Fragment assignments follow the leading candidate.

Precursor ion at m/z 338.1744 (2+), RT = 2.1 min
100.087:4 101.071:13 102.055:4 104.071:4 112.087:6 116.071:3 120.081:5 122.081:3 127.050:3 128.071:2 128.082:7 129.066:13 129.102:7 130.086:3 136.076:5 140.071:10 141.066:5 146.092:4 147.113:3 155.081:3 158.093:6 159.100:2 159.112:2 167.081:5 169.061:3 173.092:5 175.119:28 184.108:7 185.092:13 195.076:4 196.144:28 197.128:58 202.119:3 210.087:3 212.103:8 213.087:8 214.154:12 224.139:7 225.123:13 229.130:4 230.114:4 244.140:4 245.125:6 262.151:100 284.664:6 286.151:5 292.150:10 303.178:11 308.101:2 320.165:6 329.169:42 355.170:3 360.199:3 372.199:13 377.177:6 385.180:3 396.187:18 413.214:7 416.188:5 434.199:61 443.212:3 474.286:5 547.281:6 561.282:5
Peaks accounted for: 175.119 [y_1], 262.151 [y_2], 377.177 [y_3], 434.199 [y_4], 547.281 [y_5], 129.066 [b_2], 158.093 [y_1-NH3], 244.140 [y_2-H2O], 245.125 [y_2-NH3], 416.188 [y_4-H2O], 224.139 [b_3-H2O], 396.187 [b_5-H2O], 101.071 [a_2], 214.154 [a_3], 329.169 [precursor-H2O^2], 112.087 [imm R-NH3]
Possible identities:
- GAIGDSR, 50%
- GALGDSR, 50%
I/L variants: identical fragment masses.
Precursor neutral mass: 674.334 Da

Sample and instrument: Sample organism: Marchantia polymorpha. Sample details: run type: fraction series; material: thallus with rhizoids; pooled conditions: Tak-1, Tak-2, Mpfer-1, Mpmri-1; extract: strong cation exchange fractionation; fraction: SCX fraction 6. The proteins had been digested by trypsin. Instrument: Q Exactive Plus, HCD.